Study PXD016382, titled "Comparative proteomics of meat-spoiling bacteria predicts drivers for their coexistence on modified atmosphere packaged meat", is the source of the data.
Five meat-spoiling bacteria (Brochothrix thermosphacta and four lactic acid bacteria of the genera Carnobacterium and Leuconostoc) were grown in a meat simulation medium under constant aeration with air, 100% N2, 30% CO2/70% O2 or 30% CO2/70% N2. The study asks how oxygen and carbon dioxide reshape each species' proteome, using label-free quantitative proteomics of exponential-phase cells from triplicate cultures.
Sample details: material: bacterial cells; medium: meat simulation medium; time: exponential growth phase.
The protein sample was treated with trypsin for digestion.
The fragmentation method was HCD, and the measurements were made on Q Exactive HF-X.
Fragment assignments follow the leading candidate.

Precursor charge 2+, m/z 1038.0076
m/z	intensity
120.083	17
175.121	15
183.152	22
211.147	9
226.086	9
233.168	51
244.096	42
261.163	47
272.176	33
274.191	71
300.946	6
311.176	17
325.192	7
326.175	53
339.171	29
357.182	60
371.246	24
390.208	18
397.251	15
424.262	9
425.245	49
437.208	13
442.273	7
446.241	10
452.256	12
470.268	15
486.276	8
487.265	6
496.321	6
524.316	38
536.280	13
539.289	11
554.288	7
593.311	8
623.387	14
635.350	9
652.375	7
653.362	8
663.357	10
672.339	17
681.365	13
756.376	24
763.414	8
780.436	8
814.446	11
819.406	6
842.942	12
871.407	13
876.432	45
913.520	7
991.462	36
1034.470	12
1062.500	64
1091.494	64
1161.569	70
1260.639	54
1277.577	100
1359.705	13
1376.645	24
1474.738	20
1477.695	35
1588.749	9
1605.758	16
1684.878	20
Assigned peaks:
175.121 y1
274.191 y2
446.241 y4
593.311 y5
756.376 y6
871.407 y7
1034.470 y8
1091.494 y9
1277.577 y10
1376.645 y11
1477.695 y12
1605.758 y13
244.096 b2
357.182 b3
470.268 b4
226.086 b2-H2O
339.171 b3-H2O
452.256 b4-H2O
681.365 b6-H2O
780.436 b7-H2O
442.273 a4
120.083 immonium F
Top candidate: ENLLQTVWGYDYFGDVR [0.99]
Mods: none | Calculated mass: 2073.9796 Da | Error: +10.1 ppm | Intensity explained: 40% | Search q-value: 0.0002 | Protein: Transcriptional regulatory protein WalR (walR, A0A1D2KJT5) | Protein's organism: Brochothrix thermosphacta | Order not fixed by the main ion series: E1-N2, G14-D15
Further peaks fit a co-eluting peptide: FLEPIDVVVADGFGEDVPR (2+), giving b2 261.163, y2 272.176, y3 371.246, b3 390.208, y4 486.276, b4 487.265, y6 672.339, b7 814.446, y7 819.406, y8 876.432, b8 913.520, y9 991.462, y10 1062.500, y11 1161.569, y12 1260.639, y13 1359.705, y14 1474.738, y16 1684.878